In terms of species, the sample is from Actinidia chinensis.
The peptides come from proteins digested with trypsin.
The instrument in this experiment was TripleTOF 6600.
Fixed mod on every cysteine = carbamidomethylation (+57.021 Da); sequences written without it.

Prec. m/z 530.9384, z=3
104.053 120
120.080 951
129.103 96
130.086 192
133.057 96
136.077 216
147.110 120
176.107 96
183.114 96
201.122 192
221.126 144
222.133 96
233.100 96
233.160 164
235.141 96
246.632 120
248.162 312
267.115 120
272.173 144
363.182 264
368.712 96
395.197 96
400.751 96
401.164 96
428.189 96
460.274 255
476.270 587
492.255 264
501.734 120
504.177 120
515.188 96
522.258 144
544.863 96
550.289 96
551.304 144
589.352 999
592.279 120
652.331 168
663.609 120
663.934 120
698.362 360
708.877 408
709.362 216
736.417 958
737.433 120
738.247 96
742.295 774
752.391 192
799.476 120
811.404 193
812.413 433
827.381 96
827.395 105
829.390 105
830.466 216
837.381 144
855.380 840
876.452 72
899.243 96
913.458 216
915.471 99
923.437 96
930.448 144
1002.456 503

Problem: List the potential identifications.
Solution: SSLSHDDIFILDTK
Posterior probability: 0.99

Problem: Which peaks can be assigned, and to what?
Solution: 147.110 [y1], 248.162 [y2], 363.182 [y3], 476.270 [y4], 589.352 [y5], 736.417 [y6], 368.712 [y6++], 652.331 [y11++], 708.877 [y12++], 752.391 [y13++], 742.295 [b7], 855.380 [b8], 428.189 [b8++], 1002.456 [b9], 501.734 [b9++], 130.086 [y1-NH3], 837.381 [b8-H2O], 827.381 [a8], 183.114 [internal-SL-H2O], 201.122 [internal-SL], 120.080 [Imm-F]

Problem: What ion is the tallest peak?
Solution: The ion y5 accounts for m/z 589.352: the last 5 residues (ILDTK), charge 1+.